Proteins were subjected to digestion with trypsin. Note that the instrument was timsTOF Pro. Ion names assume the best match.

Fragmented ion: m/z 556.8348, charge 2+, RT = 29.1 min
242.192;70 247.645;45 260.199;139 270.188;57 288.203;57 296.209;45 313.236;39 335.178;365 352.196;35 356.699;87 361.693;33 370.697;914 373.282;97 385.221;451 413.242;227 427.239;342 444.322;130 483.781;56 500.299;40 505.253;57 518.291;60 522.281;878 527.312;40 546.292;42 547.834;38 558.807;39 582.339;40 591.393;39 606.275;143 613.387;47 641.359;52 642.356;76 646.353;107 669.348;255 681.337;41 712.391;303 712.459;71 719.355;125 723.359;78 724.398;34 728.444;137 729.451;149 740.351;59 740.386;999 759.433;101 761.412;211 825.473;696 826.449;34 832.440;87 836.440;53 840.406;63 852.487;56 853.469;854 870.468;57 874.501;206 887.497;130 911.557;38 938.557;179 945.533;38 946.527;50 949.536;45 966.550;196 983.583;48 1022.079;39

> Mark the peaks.
| m/z | ion |
|---|---|
| 260.199 | y(2) |
| 373.282 | y(3) |
| 444.322 | y(4) |
| 591.393 | y(5) |
| 728.444 | y(6) |
| 385.221 | b(3) |
| 522.281 | b(4) |
| 669.348 | b(5) |
| 335.178 | b(5)²⁺ |
| 740.386 | b(6) |
| 370.697 | b(6)²⁺ |
| 853.469 | b(7) |
| 427.239 | b(7)²⁺ |
| 966.550 | b(8) |
| 483.781 | b(8)²⁺ |
| 825.473 | y(7)-H2O |
| 826.449 | y(7)-NH3 |
| 413.242 | y(7)-H2O²⁺ |
| 938.557 | y(8)-H2O |
| 505.253 | b(4)-NH3 |
| 723.359 | b(6)-NH3 |
| 361.693 | b(6)-H2O²⁺ |
| 836.440 | b(7)-NH3 |
| 949.536 | b(8)-NH3 |
| 712.391 | a(6) |
| 547.834 | p-H2O²⁺ |

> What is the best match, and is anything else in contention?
{"RLDHFAIIK": "99%"}

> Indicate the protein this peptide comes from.
Large ribosomal subunit protein uL23 N-terminal domain-containing protein (EDS130_LOCUS36385, A0A815LFB0, Adineta ricciae), residues 126 to 134 (not unique: other genes encoding it, 4).

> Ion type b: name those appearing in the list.
b3, b4, b5, b6, b7 and b8.

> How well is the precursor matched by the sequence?
Using the theoretical m/z of 556.8324, one obtains an error of +4.3 ppm.

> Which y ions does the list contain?
y2, y3, y4, y5 and y6.